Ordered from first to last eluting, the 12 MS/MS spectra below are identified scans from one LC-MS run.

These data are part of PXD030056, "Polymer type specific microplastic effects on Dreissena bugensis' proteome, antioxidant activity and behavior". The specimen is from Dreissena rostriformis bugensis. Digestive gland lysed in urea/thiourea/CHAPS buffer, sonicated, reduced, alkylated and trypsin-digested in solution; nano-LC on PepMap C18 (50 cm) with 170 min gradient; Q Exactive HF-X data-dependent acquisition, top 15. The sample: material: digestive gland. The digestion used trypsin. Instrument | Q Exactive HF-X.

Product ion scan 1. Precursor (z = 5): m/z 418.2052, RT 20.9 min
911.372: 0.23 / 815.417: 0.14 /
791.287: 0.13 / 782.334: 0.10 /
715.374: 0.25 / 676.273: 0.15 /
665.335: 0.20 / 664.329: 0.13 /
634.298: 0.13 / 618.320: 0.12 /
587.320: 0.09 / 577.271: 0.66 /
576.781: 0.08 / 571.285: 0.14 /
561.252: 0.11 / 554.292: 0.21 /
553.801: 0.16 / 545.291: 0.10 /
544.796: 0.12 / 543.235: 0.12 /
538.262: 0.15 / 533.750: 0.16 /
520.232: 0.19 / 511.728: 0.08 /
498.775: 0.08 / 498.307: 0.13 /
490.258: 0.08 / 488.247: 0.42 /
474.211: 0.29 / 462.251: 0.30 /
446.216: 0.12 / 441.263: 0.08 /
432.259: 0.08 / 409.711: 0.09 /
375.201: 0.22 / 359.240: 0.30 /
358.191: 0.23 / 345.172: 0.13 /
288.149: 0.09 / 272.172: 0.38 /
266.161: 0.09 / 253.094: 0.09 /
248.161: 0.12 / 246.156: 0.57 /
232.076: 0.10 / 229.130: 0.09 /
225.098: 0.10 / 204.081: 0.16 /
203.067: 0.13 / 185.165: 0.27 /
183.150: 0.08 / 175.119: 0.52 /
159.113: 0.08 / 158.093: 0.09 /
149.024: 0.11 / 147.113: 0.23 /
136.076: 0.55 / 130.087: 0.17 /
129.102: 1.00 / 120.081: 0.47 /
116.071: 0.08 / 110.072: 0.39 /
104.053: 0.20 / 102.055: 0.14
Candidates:
  C[Carbamidomethyl]AFSTTDHKPINPGEKER (prob. 0.90)
Molecular formula: C88H139N27O30S; Bonds covered: 5 of 17; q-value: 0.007
Peak identities:
102.06  Imm-E
110.07  Imm-H
120.08  Imm-F
158.09  y1-NH3
175.12  y1
204.08  a2
232.08  b2
358.19  y6^2
432.26  y3
618.32  y5
715.37  y6

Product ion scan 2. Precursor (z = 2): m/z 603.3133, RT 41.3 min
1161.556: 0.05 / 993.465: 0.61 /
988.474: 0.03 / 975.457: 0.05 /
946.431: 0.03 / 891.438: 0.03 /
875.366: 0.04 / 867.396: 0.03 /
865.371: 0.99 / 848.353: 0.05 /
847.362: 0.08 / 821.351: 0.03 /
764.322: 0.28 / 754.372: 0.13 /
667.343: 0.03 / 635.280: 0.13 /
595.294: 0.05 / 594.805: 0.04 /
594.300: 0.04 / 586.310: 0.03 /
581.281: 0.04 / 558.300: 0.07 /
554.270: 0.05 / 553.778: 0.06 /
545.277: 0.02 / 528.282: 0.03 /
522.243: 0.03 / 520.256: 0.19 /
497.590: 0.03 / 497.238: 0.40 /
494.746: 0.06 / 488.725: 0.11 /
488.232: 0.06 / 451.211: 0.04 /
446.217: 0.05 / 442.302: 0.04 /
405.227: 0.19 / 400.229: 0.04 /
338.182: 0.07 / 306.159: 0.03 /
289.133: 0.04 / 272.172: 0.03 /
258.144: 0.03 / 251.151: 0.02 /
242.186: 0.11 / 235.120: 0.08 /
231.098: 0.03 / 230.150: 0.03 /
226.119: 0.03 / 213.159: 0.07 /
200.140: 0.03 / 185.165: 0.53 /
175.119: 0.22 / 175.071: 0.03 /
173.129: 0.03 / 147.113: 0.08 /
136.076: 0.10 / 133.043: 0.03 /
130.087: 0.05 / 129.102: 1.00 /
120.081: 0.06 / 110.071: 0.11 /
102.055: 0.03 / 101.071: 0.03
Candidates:
  VIKTEDDVMR (prob. 0.99)
Molecular formula: C50H88N14O18S; Bonds covered: 9 of 9; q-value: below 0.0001
Peak identities:
102.06  Imm-E
175.12  y1
185.17  a2
213.16  b2
230.15  int. KT
231.10  int. TE
242.19  int. IK
289.13  y2-NH3
306.16  y2
405.23  y3
442.30  b4
488.23  y8-H2O^2
488.73  y8-NH3^2
497.24  y8^2
520.26  y4
553.78  y9^2
594.81  p-NH3^2
635.28  y5
764.32  y6
847.36  y7-H2O
865.37  y7
975.46  y8-H2O
993.47  y8

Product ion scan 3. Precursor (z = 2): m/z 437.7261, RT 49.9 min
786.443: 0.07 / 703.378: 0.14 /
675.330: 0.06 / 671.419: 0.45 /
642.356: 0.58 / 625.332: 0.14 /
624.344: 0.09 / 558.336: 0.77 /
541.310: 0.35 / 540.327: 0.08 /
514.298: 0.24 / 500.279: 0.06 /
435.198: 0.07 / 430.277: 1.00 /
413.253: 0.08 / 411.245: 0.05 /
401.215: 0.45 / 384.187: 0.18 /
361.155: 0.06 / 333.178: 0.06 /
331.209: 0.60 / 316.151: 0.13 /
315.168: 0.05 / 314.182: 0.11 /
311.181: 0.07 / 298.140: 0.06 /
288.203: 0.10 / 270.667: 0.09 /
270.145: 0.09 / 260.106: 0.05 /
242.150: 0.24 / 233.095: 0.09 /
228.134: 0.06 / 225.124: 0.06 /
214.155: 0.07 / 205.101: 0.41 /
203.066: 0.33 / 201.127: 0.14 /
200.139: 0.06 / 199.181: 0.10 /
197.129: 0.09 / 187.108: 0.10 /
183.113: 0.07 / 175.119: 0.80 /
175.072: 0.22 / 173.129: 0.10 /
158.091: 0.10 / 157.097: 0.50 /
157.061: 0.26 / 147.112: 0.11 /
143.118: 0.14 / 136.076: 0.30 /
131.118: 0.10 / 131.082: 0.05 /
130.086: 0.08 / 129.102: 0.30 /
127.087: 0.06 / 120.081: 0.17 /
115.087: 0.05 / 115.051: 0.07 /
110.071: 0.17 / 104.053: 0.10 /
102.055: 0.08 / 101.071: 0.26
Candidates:
  TMQIPER (prob. 0.99)
Molecular formula: C36H63N11O12S; Bonds covered: 4 of 6; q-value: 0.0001
Peak identities:
101.07  Imm-Q
102.06  Imm-E
104.05  Imm-M
158.09  y1-NH3
175.12  y1
205.10  a2
233.10  b2
361.16  b3
384.19  y3-NH3
401.22  y3
514.30  y4
624.34  y5-H2O
625.33  y5-NH3
642.36  y5
Looks chimeric with: SDLQVGVR (2+), giving b2 203.07, b3 316.15, y3 331.21, y4 430.28, y5 558.34, y6 671.42, y7 786.44

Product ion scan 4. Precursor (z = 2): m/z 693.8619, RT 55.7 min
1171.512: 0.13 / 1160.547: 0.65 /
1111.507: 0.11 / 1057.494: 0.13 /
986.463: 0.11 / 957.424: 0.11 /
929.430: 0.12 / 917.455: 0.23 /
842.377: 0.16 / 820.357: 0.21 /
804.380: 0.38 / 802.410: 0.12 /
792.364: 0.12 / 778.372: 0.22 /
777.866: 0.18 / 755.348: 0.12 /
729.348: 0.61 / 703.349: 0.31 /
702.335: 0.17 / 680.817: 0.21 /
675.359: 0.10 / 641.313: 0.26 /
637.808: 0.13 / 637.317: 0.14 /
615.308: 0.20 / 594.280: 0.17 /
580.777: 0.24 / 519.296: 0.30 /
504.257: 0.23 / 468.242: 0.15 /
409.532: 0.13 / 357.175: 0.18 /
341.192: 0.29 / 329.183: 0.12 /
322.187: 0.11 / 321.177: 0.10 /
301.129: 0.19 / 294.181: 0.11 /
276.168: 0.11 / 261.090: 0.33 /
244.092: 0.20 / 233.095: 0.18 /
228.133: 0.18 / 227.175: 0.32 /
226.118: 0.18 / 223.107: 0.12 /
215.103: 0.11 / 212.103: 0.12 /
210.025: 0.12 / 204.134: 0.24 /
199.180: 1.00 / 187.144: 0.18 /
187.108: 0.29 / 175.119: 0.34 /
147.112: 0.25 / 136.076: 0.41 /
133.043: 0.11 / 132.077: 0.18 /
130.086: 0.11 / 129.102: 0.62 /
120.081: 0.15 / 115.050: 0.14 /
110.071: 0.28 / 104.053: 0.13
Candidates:
  LLGGEIYHYHGK (prob. 0.99)
Molecular formula: C65H95N17O17; Bonds covered: 9 of 11; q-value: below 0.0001
Peak identities:
110.07  Imm-H
129.10  y1-H2O
130.09  y1-NH3
136.08  Imm-Y
147.11  y1
187.11  y2-NH3
199.18  a2
204.13  y2
227.18  b2
228.13  int. LGG
244.09  int. GGE
341.19  y3
357.18  int. LGGE
504.26  y4
580.78  y10^2
637.32  y11^2
641.31  y5
804.38  y6
917.46  y7
1160.55  y10

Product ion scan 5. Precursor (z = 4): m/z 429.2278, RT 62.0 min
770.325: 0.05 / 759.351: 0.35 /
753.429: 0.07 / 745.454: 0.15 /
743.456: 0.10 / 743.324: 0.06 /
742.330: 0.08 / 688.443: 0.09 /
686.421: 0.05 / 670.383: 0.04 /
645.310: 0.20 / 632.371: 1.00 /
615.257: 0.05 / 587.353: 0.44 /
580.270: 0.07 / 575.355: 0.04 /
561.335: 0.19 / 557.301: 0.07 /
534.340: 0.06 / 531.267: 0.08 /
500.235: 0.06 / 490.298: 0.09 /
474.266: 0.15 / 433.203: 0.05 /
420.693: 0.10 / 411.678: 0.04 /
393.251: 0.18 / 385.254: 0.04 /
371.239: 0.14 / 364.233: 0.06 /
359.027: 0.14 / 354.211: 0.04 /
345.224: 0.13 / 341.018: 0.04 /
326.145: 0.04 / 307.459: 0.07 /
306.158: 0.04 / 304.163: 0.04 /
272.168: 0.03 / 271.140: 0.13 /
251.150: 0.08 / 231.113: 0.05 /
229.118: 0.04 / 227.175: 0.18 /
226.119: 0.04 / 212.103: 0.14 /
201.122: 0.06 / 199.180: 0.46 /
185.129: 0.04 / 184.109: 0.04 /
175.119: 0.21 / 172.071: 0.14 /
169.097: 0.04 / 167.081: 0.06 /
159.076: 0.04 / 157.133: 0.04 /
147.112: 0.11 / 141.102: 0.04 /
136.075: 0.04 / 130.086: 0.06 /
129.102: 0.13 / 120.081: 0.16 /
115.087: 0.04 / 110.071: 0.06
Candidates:
  LHLVALNNPQNGHMR (prob. 0.90)
Molecular formula: C73H120N26O20S; Bonds covered: 7 of 14; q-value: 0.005
Peak identities:
110.07  Imm-H
175.12  y1
251.15  b2
306.16  y2
364.23  b3
500.24  y4
534.34  b5
742.33  y6
743.46  b7-H2O

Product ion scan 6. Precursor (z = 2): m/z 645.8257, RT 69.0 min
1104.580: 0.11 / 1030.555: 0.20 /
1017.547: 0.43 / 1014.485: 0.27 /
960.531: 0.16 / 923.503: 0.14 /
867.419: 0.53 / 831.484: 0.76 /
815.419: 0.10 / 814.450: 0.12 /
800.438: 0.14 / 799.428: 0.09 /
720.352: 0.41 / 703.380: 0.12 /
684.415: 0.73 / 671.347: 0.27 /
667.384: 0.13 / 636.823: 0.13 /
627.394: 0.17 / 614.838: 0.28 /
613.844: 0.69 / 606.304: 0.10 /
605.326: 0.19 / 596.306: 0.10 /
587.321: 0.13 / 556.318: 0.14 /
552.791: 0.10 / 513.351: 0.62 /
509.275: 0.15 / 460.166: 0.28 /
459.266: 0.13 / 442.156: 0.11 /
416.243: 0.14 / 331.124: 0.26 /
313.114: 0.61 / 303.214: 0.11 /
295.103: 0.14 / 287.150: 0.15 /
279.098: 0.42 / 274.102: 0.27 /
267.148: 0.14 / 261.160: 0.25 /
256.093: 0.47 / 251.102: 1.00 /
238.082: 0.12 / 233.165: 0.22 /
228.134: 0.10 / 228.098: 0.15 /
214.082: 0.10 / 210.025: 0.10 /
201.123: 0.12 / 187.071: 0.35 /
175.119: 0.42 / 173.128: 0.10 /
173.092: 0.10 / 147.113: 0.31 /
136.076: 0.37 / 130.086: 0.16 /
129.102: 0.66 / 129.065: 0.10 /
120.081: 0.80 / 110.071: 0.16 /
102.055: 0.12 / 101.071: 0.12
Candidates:
  [Acetyl]-GSSGEFGNPLRK (prob. 0.99)
Molecular formula: C55H87N17O19; Bonds covered: 10 of 11; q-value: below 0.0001
Peak identities:
102.06  Imm-E
120.08  Imm-F
129.10  y1-H2O
130.09  y1-NH3
147.11  y1
187.07  b2
256.09  b3-H2O
274.10  b3
303.21  y2
313.11  b4-H2O
331.12  b4
416.24  y7^2
442.16  b5-H2O
460.17  b5
509.28  y9^2
513.35  y4
552.79  y10^2
596.31  y11^2
627.39  y5
636.82  p-H2O^2
667.38  y6-NH3
684.42  y6
814.45  y7-NH3
831.48  y7
960.53  y8
1017.55  y9
1104.58  y10

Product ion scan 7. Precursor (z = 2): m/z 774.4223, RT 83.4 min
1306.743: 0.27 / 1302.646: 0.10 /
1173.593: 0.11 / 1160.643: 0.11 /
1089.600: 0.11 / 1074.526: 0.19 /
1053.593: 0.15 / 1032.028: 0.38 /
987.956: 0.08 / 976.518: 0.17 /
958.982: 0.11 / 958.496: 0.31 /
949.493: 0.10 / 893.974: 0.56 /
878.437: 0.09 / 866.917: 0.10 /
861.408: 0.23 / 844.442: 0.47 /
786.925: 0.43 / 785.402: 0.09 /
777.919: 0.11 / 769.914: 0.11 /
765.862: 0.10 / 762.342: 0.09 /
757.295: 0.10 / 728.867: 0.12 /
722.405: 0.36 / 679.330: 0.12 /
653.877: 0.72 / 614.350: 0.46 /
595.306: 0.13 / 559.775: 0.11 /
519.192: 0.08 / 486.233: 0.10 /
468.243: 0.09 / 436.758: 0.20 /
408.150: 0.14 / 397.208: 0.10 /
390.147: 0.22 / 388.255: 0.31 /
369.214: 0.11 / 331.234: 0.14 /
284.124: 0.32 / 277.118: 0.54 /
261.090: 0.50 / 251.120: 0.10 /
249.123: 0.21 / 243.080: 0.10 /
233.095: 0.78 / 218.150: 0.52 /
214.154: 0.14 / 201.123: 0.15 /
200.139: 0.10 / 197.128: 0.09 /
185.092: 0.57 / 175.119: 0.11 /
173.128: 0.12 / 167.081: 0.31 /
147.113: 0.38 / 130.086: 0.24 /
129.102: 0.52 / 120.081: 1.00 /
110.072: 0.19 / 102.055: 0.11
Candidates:
  RVDDEFVKEVLAK (prob. 0.98)
Molecular formula: C69H114N18O22; Bonds covered: 7 of 12; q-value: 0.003
Peak identities:
102.06  Imm-E
120.08  Imm-F
129.10  y1-H2O
130.09  y1-NH3
147.11  y1
200.14  y2-H2O
201.12  y2-NH3
218.15  y2
331.23  y3
486.23  b4
559.78  b9^2
762.34  b6
861.41  b7

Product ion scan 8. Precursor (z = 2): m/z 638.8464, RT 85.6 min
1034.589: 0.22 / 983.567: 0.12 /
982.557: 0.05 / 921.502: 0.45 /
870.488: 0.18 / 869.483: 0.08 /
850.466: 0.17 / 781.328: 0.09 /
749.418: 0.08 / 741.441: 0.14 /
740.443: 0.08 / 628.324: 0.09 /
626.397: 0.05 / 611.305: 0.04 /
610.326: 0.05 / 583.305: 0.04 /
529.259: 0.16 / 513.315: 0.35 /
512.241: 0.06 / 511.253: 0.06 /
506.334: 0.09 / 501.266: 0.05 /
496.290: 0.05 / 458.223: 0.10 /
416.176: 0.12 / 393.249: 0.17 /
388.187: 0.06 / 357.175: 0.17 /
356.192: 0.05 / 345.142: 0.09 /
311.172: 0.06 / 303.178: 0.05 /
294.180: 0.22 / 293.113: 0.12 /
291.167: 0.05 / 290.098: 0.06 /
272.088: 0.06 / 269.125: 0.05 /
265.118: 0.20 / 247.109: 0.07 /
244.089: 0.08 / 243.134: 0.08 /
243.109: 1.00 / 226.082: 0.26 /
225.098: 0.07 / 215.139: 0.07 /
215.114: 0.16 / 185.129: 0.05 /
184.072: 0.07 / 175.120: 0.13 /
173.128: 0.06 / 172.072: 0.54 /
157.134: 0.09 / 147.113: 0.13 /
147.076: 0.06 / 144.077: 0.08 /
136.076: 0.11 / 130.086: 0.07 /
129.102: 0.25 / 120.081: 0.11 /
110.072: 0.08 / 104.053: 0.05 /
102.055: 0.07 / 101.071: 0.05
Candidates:
  NGAIATNELVFK (prob. 0.99)
Molecular formula: C57H93N15O18; Bonds covered: 9 of 11; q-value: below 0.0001
Peak identities:
102.06  Imm-E
120.08  Imm-F
129.10  y1-H2O
130.09  y1-NH3
144.08  a2
147.11  y1
157.13  int. AI-CO
172.07  b2
185.13  int. AI
215.11  a3
215.14  int. EL-CO
225.10  b3-H2O
226.08  b3-NH3
243.11  b3
243.13  int. EL
294.18  y2
345.14  int. TNE
356.19  b4
357.18  int. NEL
393.25  y3
416.18  int. ATNE
458.22  int. TNEL
506.33  y4
511.25  b6-NH3
749.42  y6
850.47  y7
921.50  y8
1034.59  y9

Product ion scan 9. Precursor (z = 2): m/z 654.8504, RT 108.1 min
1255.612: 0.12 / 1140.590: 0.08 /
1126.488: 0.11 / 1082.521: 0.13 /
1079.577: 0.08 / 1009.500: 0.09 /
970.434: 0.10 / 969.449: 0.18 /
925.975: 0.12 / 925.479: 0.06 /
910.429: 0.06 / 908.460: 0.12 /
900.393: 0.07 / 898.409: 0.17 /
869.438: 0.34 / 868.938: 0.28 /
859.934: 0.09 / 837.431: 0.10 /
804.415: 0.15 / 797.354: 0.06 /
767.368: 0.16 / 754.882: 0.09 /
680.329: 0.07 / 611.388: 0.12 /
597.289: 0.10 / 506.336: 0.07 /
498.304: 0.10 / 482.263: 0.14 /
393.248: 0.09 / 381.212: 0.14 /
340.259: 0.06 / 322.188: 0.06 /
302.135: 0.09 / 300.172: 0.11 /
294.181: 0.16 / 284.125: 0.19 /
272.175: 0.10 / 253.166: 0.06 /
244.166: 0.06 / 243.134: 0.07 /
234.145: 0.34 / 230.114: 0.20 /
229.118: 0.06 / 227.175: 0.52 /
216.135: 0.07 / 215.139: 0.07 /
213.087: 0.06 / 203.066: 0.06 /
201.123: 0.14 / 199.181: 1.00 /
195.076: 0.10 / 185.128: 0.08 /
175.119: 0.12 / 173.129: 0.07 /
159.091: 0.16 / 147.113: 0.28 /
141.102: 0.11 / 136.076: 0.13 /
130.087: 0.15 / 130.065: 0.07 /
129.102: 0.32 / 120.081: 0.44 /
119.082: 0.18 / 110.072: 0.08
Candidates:
  LLLAMSSAAEFR (prob. 0.99)
Molecular formula: C58H97N15O17S; Bonds covered: 7 of 11; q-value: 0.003
Peak identities:
120.08  Imm-F
175.12  y1
199.18  a2
227.18  b2
230.11  int. SAA
322.19  y2
340.26  b3
680.33  y6
767.37  y7
898.41  y8
969.45  y9
1082.52  y10

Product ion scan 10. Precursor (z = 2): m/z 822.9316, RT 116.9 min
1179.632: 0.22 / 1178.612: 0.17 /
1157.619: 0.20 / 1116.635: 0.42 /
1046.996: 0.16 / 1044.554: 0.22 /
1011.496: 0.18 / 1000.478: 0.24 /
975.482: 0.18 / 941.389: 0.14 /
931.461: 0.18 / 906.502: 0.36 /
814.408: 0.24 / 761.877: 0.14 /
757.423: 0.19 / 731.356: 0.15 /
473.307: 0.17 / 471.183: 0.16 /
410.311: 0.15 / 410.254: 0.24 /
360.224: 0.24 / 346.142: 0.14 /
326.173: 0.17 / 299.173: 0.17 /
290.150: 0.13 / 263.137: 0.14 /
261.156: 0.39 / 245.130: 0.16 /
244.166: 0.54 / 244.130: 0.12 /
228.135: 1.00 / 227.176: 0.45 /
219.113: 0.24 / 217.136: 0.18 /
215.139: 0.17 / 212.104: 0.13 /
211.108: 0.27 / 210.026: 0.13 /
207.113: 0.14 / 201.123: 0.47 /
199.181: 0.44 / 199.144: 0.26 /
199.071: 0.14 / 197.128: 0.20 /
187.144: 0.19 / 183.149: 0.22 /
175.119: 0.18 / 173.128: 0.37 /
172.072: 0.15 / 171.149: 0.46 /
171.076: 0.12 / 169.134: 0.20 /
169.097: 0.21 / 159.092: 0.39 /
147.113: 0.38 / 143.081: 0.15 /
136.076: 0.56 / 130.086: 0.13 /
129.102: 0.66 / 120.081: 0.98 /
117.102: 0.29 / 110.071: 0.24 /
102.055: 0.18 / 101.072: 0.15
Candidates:
  VQADDPISFAQLVNK (prob. 0.99)
Molecular formula: C73H117N19O24; Bonds covered: 8 of 14; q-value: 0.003
Peak identities:
101.07  Imm-Q
120.08  Imm-F
129.10  y1-H2O
130.09  y1-NH3
147.11  y1
211.11  b2-NH3
228.14  b2
244.13  y2-NH3
261.16  y2
299.17  b3
326.17  int. DPI
360.22  y3
473.31  y4
814.41  p-NH3^2
906.50  y8
1116.64  y10

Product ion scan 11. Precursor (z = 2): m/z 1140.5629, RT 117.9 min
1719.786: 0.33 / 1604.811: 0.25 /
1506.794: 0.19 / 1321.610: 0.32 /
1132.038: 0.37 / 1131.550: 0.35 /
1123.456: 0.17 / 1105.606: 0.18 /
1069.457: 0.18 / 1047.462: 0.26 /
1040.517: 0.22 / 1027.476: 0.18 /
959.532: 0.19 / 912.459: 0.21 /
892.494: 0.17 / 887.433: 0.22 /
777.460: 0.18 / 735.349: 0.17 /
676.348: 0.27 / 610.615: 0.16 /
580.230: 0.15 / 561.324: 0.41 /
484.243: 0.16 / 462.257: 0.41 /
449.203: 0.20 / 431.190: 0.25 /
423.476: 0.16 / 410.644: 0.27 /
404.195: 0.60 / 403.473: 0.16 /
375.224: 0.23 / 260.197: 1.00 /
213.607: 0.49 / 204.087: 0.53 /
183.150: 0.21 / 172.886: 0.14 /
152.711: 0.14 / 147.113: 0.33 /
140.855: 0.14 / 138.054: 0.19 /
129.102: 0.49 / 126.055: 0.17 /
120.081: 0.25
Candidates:
  EAFTMIDQNRDGLIDVSDLK (prob. 0.90)
Molecular formula: C97H158N26O35S; Bonds covered: 9 of 19; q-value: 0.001
Peak identities:
120.08  Imm-F
129.10  y1-H2O
147.11  y1
260.20  y2
375.22  y3
431.19  b4-H2O
449.20  b4
462.26  y4
561.32  y5
676.35  y6
959.53  y9
1040.52  y18^2
1131.55  p-H2O^2
1132.04  p-NH3^2
1719.79  b15

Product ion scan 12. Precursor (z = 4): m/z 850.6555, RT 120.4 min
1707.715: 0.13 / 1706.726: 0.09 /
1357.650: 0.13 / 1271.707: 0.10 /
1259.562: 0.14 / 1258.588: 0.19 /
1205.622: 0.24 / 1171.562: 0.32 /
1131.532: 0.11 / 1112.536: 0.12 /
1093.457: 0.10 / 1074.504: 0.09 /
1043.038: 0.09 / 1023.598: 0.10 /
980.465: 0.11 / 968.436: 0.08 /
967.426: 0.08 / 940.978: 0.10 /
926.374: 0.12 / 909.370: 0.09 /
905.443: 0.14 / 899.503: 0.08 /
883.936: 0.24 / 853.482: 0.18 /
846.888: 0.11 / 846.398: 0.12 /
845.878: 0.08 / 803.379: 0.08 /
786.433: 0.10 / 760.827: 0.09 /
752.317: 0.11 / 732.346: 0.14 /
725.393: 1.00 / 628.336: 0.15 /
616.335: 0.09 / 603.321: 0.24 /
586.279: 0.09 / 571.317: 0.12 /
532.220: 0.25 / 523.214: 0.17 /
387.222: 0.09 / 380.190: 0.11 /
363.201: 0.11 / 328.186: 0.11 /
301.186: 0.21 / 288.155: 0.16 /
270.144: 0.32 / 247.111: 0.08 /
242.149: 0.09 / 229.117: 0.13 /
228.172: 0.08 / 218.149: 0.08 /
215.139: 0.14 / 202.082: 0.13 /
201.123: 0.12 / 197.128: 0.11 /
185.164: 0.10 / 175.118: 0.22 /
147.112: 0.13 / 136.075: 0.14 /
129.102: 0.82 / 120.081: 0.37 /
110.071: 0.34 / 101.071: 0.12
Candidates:
  EGSSHNWQHITDQIGMFC[Carbamidomethyl]FTGLKPPQVER (prob. 0.90)
Molecular formula: C149H223N43O45S2; Bonds covered: 12 of 28; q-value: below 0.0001
Peak identities:
101.07  Imm-Q
110.07  Imm-H
120.08  Imm-F
175.12  y1
363.20  y6^2
523.21  b9-H2O^2
532.22  b9^2
628.34  y5
725.39  y6
752.32  b13-NH3^2
760.83  b13^2
845.88  b15^2
846.40  p-NH3^4
853.48  y7
883.94  y15^2
926.37  b8
1023.60  y9
1112.54  y19^2
1259.56  b11-H2O
1271.71  y11